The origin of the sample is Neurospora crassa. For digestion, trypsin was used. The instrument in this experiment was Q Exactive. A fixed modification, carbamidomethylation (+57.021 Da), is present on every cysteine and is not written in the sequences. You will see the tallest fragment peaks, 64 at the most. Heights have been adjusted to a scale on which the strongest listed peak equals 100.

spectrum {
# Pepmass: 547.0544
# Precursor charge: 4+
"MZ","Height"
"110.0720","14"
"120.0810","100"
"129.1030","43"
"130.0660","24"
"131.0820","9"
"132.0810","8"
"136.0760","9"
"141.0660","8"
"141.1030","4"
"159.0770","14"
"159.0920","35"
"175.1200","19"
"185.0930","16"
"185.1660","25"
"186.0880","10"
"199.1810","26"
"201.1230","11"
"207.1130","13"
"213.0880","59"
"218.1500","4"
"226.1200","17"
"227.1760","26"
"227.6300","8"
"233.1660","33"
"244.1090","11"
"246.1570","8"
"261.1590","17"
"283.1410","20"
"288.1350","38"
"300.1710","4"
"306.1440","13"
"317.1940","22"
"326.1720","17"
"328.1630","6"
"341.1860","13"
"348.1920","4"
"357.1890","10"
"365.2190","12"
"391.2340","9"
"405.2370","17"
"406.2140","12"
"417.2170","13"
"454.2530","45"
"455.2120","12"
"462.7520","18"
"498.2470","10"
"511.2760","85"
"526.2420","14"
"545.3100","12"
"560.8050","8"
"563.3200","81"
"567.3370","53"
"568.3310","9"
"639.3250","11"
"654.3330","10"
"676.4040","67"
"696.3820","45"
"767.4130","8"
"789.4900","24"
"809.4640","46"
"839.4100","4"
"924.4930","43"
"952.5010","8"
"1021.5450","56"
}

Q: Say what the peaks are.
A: y9^2+ 511.2760; y9 1021.5450; y5 567.3370; y7 809.4640; y6 696.3820; y4 454.2530; y8 924.4930; imm(W) 159.0920; y3 317.1940; internal-PGQ 283.1410; y1 175.1200; y8^2+ 462.7520; internal-PDI 326.1720; y7^2+ 405.2370; b5-NH3^2+ 226.1200; internal-PGQGW 526.2420; imm(H) 110.0720; y9^3+ 341.1860; internal-PDIE 455.2120; internal-PGQGWL 639.3250; b2 186.0880; y10^2+ 560.8050; y2 246.1570; y4^2+ 227.6300; b9 952.5010; y3-NH3 300.1710; b8 839.4100

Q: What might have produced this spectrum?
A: ANKPGQGWLIVPDIELHAAR
Match confidence: secure, 99%

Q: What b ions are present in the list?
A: b2, b8 and b9.

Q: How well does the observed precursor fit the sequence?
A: That is an error of +3.7 ppm, since the calculated m/z is 547.0524.